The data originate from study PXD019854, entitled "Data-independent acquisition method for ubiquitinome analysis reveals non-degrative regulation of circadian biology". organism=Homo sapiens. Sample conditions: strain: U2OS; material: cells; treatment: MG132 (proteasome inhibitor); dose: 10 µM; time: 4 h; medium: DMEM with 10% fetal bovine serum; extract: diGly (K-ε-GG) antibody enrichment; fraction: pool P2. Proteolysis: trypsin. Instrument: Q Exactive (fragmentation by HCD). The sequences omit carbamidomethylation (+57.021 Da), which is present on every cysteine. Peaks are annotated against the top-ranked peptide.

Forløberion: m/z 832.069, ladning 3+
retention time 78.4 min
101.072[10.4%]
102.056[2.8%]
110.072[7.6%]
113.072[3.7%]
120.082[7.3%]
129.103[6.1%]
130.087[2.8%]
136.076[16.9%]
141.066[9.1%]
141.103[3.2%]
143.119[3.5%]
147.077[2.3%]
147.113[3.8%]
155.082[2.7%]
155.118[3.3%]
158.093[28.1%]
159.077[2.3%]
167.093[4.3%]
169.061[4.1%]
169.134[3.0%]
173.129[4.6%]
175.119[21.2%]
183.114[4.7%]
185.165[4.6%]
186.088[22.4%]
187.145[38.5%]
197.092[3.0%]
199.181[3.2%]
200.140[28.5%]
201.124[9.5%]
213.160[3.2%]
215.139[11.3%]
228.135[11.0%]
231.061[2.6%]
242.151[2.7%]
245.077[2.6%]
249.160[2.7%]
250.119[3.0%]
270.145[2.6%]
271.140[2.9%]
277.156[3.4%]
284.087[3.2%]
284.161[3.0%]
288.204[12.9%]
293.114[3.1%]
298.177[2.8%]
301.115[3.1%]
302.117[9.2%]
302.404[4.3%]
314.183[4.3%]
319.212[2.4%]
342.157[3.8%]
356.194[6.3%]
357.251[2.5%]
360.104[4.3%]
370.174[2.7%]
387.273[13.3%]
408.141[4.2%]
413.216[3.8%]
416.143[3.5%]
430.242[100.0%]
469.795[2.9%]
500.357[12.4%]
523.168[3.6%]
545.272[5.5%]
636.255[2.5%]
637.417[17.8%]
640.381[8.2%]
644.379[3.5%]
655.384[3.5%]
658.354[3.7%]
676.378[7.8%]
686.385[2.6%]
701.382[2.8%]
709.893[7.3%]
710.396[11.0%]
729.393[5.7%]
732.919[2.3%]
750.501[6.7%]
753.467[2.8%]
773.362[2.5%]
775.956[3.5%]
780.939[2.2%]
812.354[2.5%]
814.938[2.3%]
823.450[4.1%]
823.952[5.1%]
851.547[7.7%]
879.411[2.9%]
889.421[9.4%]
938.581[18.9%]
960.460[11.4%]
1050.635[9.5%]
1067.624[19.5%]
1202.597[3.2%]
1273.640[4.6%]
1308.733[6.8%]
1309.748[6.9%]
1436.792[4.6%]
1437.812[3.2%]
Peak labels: y1 +R 175.119 | y4 +PGT 430.242 | y5 +D 545.272 | y6 +L 658.354 | y7 +A 729.393 | y8 +C 889.421 | y9 +A 960.460 | y10 +K(gg) 1202.597 | y11 +A 1273.640 | b2 +NA 186.088 | b3 +D 301.115 | b4 +D 416.143 | y4-NH3 413.216 | y7-H2O 2+ 356.194 | b2-NH3 169.061 | b3-NH3 284.087 | a2 158.093 | DDE internal 360.104 | DEY internal 408.141 | DDEY internal 523.168 | E immonium 102.056 | Y immonium 136.076
Call: NADDEYLVTSIAK(gg)ACALDPGTR
ID confidence: very strong
Calculated monoisotopic mass: 2493.1806 Da
Share of listed intensity explained: 36%
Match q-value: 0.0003
Species: Homo sapiens
Order taken from the database: N1-A2, E5-I11, P19-T21